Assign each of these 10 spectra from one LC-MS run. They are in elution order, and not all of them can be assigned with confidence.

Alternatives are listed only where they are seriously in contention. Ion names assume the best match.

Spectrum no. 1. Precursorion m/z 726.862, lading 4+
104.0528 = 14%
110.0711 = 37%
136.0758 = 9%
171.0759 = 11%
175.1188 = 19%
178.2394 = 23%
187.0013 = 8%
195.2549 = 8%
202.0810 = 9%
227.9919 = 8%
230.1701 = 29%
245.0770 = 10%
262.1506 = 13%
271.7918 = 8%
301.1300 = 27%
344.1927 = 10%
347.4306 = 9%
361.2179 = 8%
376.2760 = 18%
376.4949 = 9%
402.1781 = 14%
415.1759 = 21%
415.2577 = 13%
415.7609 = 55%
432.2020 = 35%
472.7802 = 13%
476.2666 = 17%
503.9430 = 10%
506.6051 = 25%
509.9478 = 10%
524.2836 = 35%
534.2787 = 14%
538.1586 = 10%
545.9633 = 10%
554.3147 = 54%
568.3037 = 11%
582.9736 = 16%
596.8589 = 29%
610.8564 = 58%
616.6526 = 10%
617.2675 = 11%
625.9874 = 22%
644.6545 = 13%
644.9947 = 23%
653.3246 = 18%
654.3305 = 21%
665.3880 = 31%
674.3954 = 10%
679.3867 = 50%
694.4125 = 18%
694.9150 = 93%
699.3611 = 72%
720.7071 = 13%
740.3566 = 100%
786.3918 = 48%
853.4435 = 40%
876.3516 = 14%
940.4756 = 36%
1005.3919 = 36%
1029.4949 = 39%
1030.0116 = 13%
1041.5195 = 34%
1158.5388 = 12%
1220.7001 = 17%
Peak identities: y1 at 175.12, y3 at 432.20, y6 at 699.36, y7 at 786.39, y9 at 1029.49, y10 at 1158.54, b3²⁺ at 415.76, b5²⁺ at 472.78, b6²⁺ at 554.31, b7 at 1220.70, b7²⁺ at 610.86, b8²⁺ at 679.39, b9³⁺ at 506.61, b11³⁺ at 582.97, b12³⁺ at 625.99, b13³⁺ at 644.99, y3-NH3 at 415.18, immonium H at 110.07, immonium Y at 136.08, intact tag at 230.17
Candidates, best first:
1. [TMT6plex]-K[TMT6plex]QN[Deamidated]GGYIHC[Carbamidomethyl]TQEGWSPAVPC[Carbamidomethyl]R - very likely
Chemical formula: C120[13C]8H196N34[15N]2O37S2
Bond coverage: 13 of 20
Protein: Sushi domain-containing protein (A0ABI7ZLC8)
Protein's organism: Felis catus

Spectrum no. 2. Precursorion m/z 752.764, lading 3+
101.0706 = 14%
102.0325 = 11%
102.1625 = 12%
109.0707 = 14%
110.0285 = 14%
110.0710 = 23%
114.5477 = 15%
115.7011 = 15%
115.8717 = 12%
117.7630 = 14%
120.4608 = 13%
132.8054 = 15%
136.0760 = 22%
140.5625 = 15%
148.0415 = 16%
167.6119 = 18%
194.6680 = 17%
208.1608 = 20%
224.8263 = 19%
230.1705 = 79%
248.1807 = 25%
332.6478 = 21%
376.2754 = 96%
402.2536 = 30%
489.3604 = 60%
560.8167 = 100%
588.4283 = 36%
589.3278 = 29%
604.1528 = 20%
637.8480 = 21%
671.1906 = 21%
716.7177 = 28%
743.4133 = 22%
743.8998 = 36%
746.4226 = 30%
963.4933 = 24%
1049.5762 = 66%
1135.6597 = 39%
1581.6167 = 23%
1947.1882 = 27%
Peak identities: y1 at 376.28, y2 at 489.36, y3 at 588.43, y8 at 1135.66, b3²⁺ at 402.25, b6²⁺ at 560.82, b7²⁺ at 589.33, b8²⁺ at 637.85, b10-H2O²⁺ at 743.90, precursor-H2O³⁺ at 746.42, immonium Y at 136.08, intact tag at 230.17
Candidates, best first:
1. [TMT6plex]-TK[TMT6plex]DTTDGPTEYVLK[TMT6plex] at M+1 - near certain
Chemical formula: C92[13C]12H170N19[15N]3O32
Bond coverage: 7 of 13
Protein: Hydroxylysine kinase (HYKK, A0ABI7XHB0)
Protein's organism: Felis catus

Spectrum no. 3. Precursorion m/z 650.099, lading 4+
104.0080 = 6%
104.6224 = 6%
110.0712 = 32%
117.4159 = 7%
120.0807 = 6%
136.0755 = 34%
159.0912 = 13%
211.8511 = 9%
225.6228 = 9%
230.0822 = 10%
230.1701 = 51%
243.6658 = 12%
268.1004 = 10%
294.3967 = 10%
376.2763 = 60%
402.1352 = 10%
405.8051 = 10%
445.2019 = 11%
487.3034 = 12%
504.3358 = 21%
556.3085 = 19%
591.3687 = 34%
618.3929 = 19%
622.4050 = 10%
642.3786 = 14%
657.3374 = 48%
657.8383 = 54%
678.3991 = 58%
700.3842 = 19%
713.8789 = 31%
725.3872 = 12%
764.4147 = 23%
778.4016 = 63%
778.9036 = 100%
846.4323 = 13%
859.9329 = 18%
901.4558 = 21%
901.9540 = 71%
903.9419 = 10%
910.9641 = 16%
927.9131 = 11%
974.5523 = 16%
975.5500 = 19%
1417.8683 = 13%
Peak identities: y1 at 376.28, y2 at 504.34, y3 at 591.37, y4 at 678.40, b6 at 764.41, b8 at 974.55, b9²⁺ at 556.31, b11²⁺ at 657.34, b12²⁺ at 713.88, b13²⁺ at 778.40, b14²⁺ at 859.93, y2-NH3 at 487.30, b15-H2O²⁺ at 901.46, immonium H at 110.07, immonium Y at 136.08, intact tag at 230.17, b11²⁺ isotope at 657.84, b13²⁺ isotope at 778.90, b15-H2O²⁺ isotope at 901.95, b8 isotope at 975.55
Candidates, best first:
1. [TMT6plex]-GAYSVGPLHSDLEYTVSSQK[TMT6plex] at M+1 - near certain
Chemical formula: C110[13C]8H184N26[15N]2O37
Bond coverage: 11 of 19

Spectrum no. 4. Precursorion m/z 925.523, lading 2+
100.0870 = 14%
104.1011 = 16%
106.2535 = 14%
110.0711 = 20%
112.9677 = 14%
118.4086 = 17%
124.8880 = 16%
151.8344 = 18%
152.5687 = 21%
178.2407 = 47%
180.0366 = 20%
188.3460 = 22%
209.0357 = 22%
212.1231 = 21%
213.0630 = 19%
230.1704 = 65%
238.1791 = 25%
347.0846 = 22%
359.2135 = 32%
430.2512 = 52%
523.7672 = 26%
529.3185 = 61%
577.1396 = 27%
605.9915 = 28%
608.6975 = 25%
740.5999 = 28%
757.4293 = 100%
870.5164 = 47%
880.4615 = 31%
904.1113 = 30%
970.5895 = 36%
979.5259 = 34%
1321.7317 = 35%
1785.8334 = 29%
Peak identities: y7 at 880.46, y8 at 979.53, b1 at 359.21, b2 at 430.25, b3 at 529.32, b5 at 757.43, b6 at 870.52, immonium H at 110.07, intact tag at 230.17
Candidates, best first:
1. [TMT6plex]-EAVLDIVPTEIHQR at M+1 - very likely
Chemical formula: C79[13C]4H138N21[15N]O25
Bond coverage: 6 of 13
Protein: Fructose-1,6-bisphosphatase 1 (FBP1, A0ABI7WF20)
Protein's organism: Felis catus

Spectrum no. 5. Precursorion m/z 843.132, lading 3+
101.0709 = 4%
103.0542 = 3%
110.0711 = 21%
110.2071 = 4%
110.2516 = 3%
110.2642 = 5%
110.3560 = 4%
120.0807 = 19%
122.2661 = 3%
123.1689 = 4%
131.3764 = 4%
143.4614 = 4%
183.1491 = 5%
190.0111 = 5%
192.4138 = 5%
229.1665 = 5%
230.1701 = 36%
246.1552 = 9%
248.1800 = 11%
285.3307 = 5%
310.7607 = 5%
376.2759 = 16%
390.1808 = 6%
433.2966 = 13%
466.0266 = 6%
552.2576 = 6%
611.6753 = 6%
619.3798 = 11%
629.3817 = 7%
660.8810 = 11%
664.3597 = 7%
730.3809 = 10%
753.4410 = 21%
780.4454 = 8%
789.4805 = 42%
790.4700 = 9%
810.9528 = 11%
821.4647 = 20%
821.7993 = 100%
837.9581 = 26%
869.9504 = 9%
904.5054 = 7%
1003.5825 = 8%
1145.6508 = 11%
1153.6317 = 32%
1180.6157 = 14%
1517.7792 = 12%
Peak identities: y1 at 376.28, y2 at 433.30, y3 at 619.38, y5 at 789.48, y6 at 904.51, y7 at 1003.58, b8²⁺ at 660.88, b12²⁺ at 869.95, precursor-CH4SO³⁺ at 821.80, immonium F at 120.08, intact tag at 230.17
Candidates, best first:
1. [TMT6plex]-GFLSAEEK[TMT6plex]GM[Oxidation]VN[Deamidated]GLWGK[TMT6plex] - very likely
Chemical formula: C106[13C]12H186N23[15N]3O32S
Bond coverage: 7 of 16
Protein: Globin A1 (GLNA1, M3WVZ4)
Protein's organism: Felis catus

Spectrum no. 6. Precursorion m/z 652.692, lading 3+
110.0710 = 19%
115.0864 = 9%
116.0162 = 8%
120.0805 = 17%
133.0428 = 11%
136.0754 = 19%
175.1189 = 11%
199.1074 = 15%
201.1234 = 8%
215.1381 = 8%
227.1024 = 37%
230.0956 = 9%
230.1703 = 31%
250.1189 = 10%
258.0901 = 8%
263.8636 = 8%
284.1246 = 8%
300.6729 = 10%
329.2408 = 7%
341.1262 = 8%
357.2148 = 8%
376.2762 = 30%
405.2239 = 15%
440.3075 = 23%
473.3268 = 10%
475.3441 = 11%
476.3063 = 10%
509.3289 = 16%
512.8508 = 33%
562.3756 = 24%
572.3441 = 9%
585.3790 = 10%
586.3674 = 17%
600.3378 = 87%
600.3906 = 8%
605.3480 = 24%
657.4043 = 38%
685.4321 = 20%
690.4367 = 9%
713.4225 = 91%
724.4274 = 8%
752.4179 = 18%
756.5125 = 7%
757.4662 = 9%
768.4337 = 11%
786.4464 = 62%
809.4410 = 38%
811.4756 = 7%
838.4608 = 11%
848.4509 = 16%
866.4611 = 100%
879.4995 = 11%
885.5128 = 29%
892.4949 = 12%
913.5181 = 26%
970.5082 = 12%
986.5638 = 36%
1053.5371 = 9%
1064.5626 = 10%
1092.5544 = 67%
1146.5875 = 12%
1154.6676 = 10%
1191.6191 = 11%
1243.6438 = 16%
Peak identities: y1 at 175.12, y5 at 586.37, y6 at 657.40, y7 at 786.45, y8 at 885.51, y9 at 986.56, y10 at 1146.59, y11 at 1243.64, b2 at 440.31, b3 at 600.34, b4 at 713.42, b6 at 970.51, y7-H2O at 768.43, b7-H2O at 1053.54, a3 at 572.34, immonium C(cam) at 133.04, intact tag at 230.17
Candidates, best first:
1. [TMT6plex]-PIC[Carbamidomethyl]LPC[Carbamidomethyl]TVEANLALR - near certain
Chemical formula: C82[13C]4H147N22[15N]O24S2
Bond coverage: 10 of 14
Protein: Complement C2 (C2, A0ABI7YSI3)
Protein's organism: Felis catus

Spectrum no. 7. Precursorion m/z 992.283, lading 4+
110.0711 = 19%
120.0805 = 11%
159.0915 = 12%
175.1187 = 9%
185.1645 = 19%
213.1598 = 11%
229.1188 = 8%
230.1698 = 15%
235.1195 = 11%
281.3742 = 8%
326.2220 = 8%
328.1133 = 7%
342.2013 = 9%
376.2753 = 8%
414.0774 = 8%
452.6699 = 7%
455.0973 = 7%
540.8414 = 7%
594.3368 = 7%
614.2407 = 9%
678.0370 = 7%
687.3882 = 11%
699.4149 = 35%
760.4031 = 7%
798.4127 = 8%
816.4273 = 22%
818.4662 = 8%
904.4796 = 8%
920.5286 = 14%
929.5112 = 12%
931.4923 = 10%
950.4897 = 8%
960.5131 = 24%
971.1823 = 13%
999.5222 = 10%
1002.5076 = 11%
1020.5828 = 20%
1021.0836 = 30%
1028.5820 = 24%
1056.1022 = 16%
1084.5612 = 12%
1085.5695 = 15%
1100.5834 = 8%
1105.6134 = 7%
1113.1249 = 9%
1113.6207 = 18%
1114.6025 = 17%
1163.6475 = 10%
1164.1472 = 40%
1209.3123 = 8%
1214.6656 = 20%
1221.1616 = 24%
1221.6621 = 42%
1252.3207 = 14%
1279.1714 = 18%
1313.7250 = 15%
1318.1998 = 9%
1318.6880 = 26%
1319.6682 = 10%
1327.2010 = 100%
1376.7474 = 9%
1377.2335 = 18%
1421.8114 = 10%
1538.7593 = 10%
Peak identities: y1 at 175.12, y7 at 699.41, y10 at 999.52, y14 at 1421.81, y17²⁺ at 920.53, y19²⁺ at 1020.58, y20²⁺ at 1056.10, y21²⁺ at 1113.12, y22²⁺ at 1163.65, y23²⁺ at 1221.16, y25²⁺ at 1327.20, y26²⁺ at 1376.75, b2 at 213.16, b3 at 342.20, b7 at 1028.58, b8 at 1214.67, b9 at 1313.73, y25-H2O²⁺ at 1318.20, y25-NH3²⁺ at 1318.69, a2 at 185.16, internal VE at 229.12, internal PDD at 328.11, internal PDDTNA at 614.24, internal VDK[TMT6plex]D at 687.39, immonium W at 159.09, intact tag at 230.17, y19²⁺ isotope at 1021.08, y21²⁺ isotope at 1113.62, y23²⁺ isotope at 1221.66
Candidates, best first:
1. LVEVDK[TMT6plex]DWVPDDTNASLYVRPVIIGNEPSLGVAR - very likely
Chemical formula: C175[13C]4H286N45[15N]O55
Bond coverage: 15 of 33
Protein: Branched-chain-amino-acid aminotransferase (BCAT2, A0ABI8AA92)
Protein's organism: Felis catus

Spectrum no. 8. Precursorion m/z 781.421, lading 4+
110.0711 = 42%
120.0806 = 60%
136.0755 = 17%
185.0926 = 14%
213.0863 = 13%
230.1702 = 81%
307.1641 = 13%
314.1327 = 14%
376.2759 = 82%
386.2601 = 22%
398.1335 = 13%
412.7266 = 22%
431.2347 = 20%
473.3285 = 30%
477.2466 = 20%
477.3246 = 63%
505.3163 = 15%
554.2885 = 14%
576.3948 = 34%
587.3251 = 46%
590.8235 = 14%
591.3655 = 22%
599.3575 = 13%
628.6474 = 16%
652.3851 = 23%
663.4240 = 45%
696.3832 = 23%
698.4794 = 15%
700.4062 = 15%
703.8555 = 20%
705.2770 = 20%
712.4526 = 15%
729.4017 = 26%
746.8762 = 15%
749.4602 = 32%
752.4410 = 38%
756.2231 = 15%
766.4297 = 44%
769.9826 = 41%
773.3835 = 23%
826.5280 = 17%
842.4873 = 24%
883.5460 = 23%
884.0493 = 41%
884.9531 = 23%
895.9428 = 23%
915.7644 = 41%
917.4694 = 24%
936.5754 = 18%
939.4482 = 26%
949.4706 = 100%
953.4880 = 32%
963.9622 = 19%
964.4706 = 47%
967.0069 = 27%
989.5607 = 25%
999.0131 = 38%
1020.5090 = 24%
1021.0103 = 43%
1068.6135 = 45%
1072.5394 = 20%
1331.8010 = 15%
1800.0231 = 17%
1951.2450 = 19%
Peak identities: y1 at 376.28, y2 at 477.32, y3 at 576.39, y4 at 663.42, b14²⁺ at 884.95, b15²⁺ at 949.47, b16²⁺ at 999.01, b17²⁺ at 1072.54, immonium H at 110.07, immonium F at 120.08, intact tag at 230.17
Candidates, best first:
1. [TMT6plex]-M[Oxidation]QLDSTIGIHPVC[Carbamidomethyl]AEVFTTLSVTK[TMT6plex] at M+1 - very likely
Chemical formula: C132[13C]8H231N31[15N]2O42S2
Bond coverage: 8 of 23
Protein: Thioredoxin reductase 1, cytoplasmic (TXNRD1, A0ABI7XWG7)
Protein's organism: Felis catus

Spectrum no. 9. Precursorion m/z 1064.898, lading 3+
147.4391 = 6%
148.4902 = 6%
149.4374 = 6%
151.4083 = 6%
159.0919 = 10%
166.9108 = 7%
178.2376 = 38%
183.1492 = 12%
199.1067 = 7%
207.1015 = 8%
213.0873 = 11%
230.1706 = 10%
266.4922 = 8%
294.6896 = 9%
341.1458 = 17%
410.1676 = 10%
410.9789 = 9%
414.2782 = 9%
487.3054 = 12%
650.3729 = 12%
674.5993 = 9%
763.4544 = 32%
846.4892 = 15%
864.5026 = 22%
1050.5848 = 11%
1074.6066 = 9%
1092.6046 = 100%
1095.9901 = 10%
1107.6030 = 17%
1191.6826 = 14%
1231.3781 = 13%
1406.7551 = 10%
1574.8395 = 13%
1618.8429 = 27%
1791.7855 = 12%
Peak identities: y10 at 1092.60, y11 at 1191.68, y13 at 1406.76, y15 at 1618.84, b2 at 487.31, b3 at 650.37, b4 at 763.45, b5 at 864.50, b6 at 1050.58, b7 at 1107.60, b11 at 1574.84, b5-H2O at 846.49, internal PT at 199.11, internal PD at 213.09, internal PDQ at 341.15, immonium W at 159.09, intact tag at 230.17
Candidates, best first:
1. EK[TMT6plex]YLTWGPLQEPDQSVPTFATTSVLR - likely
2. K[TMT6plex]EYLTWGPLQEPDQSVPTFATTSVLR - long shot
The peaks leave doubt about the order of one residue pair.

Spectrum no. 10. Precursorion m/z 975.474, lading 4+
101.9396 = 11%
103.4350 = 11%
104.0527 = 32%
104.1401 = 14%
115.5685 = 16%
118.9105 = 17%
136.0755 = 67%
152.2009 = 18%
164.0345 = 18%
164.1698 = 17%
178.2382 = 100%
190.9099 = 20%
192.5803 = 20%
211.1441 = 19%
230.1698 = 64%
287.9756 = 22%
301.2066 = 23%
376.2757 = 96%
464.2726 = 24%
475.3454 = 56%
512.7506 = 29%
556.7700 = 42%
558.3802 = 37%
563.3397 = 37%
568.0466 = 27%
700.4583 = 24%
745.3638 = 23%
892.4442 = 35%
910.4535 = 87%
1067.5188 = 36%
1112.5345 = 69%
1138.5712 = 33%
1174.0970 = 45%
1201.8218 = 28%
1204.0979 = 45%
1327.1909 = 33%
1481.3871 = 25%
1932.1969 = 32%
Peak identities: y1 at 376.28, y2 at 475.35, b1 at 301.21, b2 at 464.27, b3 at 563.34, b6 at 910.45, b8 at 1112.53, y3-CH4SO at 558.38, y5-CH4SO at 700.46, b6-H2O at 892.44, immonium M at 104.05, immonium Y at 136.08, intact tag at 230.17
Candidates, best first:
1. [TMT6plex]-AYVMESMAYLTAGMLDRPGFPDC[Carbamidomethyl]SIEAAM[Oxidation]VK[TMT6plex] - long shot
2. [TMT6plex]-AYVMESMAYLTAGM[Oxidation]LDRPGFPDC[Carbamidomethyl]SIEAAMVK[TMT6plex] - long shot
3. [TMT6plex]-AYVMESMAYLTAGMLDRP[Oxidation]GFPDC[Carbamidomethyl]SIEAAMVK[TMT6plex] - long shot
The peaks do not settle the modification site.

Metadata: Species of origin: Felis catus. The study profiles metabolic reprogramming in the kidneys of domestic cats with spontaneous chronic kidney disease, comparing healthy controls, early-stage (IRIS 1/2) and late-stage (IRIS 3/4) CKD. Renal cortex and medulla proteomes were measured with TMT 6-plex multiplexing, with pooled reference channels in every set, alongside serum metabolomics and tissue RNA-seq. The protein sample was treated with trypsin for digestion. Recorded on Orbitrap Fusion Lumos.